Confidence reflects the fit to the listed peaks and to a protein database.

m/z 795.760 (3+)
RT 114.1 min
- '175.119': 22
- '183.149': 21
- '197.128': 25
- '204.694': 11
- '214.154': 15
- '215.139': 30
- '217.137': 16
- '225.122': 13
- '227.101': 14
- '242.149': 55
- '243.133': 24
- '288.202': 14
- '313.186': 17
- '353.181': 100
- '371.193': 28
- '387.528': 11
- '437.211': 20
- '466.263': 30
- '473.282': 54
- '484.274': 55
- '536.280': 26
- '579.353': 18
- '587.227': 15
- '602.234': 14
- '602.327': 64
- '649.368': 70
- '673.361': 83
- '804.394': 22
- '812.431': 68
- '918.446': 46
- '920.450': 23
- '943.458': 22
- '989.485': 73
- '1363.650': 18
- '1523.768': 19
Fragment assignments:
175.119  y1 +R
288.202  y2 +L
473.282  y4 +GQ
602.327  y5 +E
673.361  y6 +A
804.394  y7 +M
918.446  y8 +N
989.485  y9 +A
243.133  b2 +EL
371.193  b3 +Q
484.274  b4 +L
225.122  b2-H2O
353.181  b3-H2O
466.263  b4-H2O
579.353  b5-H2O
215.139  a2
214.154  internal-LQ-CO
242.149  internal-LQ
313.186  internal-LQA
Hits:
  ELQLILQALGTSQANMAEGQLR with an M+1 precursor, probability 90%
Modifications: none; Formula: C101H174N30O34S; Theoretical neutral mass: 2383.2529 Da; Share of listed intensity explained: 66%; Protein match: Glutamyl-tRNA(Gln) amidotransferase subunit B, mitochondrial (GATB, O75879); Neutral mass: 2384.258 Da (M+1 peak); Stretches of unproven order: E1-L2, I5-Q13, G19-Q20

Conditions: The sample originates from Homo sapiens. enzyme=trypsin. The experiment used HCD for fragmentation.